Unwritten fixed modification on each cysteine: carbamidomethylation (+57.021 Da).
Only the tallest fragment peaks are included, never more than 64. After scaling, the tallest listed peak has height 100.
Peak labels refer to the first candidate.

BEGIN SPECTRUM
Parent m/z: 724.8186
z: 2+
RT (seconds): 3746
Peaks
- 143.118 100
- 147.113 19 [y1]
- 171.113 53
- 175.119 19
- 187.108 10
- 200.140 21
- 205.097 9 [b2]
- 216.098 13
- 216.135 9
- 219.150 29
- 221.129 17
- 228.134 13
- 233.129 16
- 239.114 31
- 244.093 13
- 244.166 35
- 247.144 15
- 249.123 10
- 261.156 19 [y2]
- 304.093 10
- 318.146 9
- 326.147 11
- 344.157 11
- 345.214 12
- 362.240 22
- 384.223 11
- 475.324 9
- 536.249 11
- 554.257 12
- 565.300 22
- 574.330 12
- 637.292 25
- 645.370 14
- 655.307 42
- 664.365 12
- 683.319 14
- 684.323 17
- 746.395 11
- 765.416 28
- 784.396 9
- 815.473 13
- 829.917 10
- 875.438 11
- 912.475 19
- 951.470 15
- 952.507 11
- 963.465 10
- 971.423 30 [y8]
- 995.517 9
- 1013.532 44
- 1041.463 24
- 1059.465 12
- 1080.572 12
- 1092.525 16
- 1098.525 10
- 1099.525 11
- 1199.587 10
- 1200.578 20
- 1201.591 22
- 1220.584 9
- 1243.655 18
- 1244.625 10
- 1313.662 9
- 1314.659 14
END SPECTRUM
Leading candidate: FGICPHMTEDNK - weak, 45%
Neutral mass: 1447.623 Da

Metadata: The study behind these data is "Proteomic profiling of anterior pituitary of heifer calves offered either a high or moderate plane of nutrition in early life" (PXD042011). The analysed material came from Bos taurus. Frozen pituitary tissue was bead-homogenised and the protein extracted, then digested with the PreOmics iST kit. Label-free LC-MS/MS used an M-Class UPLC coupled to a Q Exactive HF-X in random order. Proteins were quantified with MaxQuant. Experimental condition: material: anterior pituitary; time: 21 weeks of age. Enzyme: trypsin. Method used for fragmentation: HCD.